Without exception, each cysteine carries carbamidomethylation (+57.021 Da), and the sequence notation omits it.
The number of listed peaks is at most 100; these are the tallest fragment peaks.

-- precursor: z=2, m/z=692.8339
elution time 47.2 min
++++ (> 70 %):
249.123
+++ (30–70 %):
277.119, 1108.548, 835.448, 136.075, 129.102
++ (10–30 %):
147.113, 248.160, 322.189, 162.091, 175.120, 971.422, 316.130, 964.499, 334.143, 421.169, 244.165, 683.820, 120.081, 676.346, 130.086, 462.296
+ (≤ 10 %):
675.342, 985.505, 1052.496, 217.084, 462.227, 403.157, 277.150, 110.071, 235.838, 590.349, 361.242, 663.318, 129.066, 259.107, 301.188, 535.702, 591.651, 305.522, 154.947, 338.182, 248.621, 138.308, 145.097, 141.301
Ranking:
#1 (+26.02)-YSGSEGSTQTLTK (confidence 80%)
#2 something else (confidence 20%)
Measured neutral mass: 1383.653 Da
Marked peaks:
129.102  y1-H2O
130.086  y1-NH3
136.075  Imm-Y
147.113  y1
162.091  a1
217.084  SE internal
248.160  y2
249.123  a2
259.107  b2-H2O
277.119  b2
316.130  b3-H2O
334.143  b3
361.242  y3
403.157  b4-H2O
421.169  b4
462.296  y4
590.349  y5
683.820  p-H2O²⁺
835.448  y8
964.499  y9
1108.548  y11

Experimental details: The sample was obtained from Homo sapiens. Recorded for this sample: material: wound fluid; clinical group: fingertip amputation wound; treatment: silicone finger cap. Peptides were produced with trypsin as the protease. The measurements were made on Q Exactive HF.